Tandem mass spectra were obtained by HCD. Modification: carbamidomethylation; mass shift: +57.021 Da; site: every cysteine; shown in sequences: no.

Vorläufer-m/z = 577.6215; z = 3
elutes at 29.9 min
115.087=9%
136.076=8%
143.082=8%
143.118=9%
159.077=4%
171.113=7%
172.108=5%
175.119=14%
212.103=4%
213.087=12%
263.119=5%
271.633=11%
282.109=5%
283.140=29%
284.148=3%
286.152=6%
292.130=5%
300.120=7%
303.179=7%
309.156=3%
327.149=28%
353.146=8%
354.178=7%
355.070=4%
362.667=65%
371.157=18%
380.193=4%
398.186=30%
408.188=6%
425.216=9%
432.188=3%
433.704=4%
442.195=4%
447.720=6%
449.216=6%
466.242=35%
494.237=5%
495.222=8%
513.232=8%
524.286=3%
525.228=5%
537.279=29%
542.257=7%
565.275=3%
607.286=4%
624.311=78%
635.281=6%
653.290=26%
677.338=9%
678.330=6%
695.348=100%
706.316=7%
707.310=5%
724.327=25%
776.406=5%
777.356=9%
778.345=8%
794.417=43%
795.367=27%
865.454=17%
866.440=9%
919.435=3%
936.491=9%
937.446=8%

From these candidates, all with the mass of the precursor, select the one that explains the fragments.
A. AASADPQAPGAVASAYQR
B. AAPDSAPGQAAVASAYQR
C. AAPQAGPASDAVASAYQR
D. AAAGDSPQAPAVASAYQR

Answer: B

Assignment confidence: almost certain
Matched peaks:
| m/z | ion |
|---|---|
| 695.35 | y6 |
| 624.31 | y5 |
| 794.42 | y7 |
| 466.24 | y3 |
| 537.28 | y4 |
| 283.14 | internal-PGQ |
| 795.37 | b9 |
| 371.16 | internal-APDS |
| 865.45 | y8 |
| 175.12 | y1 |
| 213.09 | internal-PD |
| 936.49 | y9 |
| 677.34 | y6-H2O |
| 143.12 | internal-AV-CO |
| 115.09 | a2 |
| 425.22 | internal-PGQAA |
| 777.36 | b9-H2O |
| 778.35 | b9-NH3 |
| 937.45 | b11 |
| 495.22 | b6-H2O |
| 143.08 | b2 |
| 136.08 | imm. Y |
| 513.23 | b6 |
| 300.12 | internal-PDS |
| 354.18 | internal-APGQ |
| 303.18 | y2 |
| 171.11 | internal-AV |
| 286.15 | y2-NH3 |
| 449.22 | y3-NH3 |
| 776.41 | y7-H2O |
| 282.11 | internal-PDS-H2O |
| 292.13 | internal-YQ |
| 525.23 | internal-PDSAPG |
| 607.29 | y5-NH3 |
| 159.08 | internal-SA |
| 442.20 | b5 |
| 524.29 | internal-PGQAAV |
| 919.44 | b11-H2O |